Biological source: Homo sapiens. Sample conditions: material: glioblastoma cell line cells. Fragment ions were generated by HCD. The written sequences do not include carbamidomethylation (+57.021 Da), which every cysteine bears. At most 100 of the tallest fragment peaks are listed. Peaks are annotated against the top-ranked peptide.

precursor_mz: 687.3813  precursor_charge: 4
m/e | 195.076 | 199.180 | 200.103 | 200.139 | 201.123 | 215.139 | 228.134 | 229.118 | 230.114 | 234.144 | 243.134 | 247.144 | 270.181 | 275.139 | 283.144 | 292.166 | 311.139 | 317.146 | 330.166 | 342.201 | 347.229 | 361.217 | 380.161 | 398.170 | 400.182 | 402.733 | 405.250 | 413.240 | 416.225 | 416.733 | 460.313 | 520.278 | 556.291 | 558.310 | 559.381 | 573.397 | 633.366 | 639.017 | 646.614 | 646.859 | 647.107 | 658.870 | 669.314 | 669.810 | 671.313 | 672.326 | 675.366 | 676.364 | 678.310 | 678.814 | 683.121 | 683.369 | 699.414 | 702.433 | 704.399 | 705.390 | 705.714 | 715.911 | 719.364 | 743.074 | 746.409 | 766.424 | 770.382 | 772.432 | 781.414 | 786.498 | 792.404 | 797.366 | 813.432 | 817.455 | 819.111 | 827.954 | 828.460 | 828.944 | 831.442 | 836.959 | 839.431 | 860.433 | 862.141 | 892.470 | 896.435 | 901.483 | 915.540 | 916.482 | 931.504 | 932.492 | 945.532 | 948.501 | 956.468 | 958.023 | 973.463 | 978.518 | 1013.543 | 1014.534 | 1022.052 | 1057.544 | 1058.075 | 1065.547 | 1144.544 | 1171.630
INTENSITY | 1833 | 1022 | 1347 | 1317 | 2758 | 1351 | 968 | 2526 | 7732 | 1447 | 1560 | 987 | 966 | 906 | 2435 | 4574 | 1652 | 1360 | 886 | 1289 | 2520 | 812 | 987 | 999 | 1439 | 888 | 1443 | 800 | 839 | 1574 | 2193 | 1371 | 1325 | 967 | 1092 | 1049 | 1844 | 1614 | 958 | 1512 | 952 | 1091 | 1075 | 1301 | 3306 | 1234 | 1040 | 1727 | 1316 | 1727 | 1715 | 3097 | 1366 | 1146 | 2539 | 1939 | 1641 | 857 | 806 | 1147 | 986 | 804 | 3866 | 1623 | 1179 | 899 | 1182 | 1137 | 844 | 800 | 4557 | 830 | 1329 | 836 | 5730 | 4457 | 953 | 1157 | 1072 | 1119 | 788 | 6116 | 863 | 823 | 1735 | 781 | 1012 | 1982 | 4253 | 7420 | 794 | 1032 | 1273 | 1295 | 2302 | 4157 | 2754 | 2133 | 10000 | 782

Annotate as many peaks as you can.
275.139 [b2-NH3]; 292.166 [b2]; 342.201 [int LDI]; 347.229 [y3]; 405.250 [b3]; 413.240 [int LDIA]; 416.733 [b7^2+]; 460.313 [y4]; 520.278 [b4]; 558.310 [y14^3+]; 573.397 [y5]; 633.366 [b5]; 639.017 [y16^3+]; 646.614 [y22^4+]; 646.859 [y22^4+ M+1]; 647.107 [y22^4+ M+2]; 658.870 [y11^2+]; 683.121 [parent-NH3^4+]; 683.369 [parent-NH3^4+ M+1]; 702.433 [y6]; 704.399 [b6]; 705.390 [y18^3+]; 743.074 [y19^3+]; 772.432 [y13^2+]; 781.414 [y20^3+]; 817.455 [y7]; 819.111 [y21^3+]; 827.954 [y14-H2O^2+]; 828.460 [y14-NH3^2+]; 836.959 [y14^2+]; 892.470 [y15-H2O^2+]; 901.483 [y15^2+]; 931.504 [y8]; 945.532 [b8]; 958.023 [y16^2+]; 1013.543 [y17-NH3^2+]; 1014.534 [b17-NH3^2+]; 1022.052 [y17^2+]; 1057.544 [b9-NH3]; 1171.630 [y20^2+]

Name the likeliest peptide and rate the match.
1. YKLDIAQLEENLKEKNDEILSLK - 99%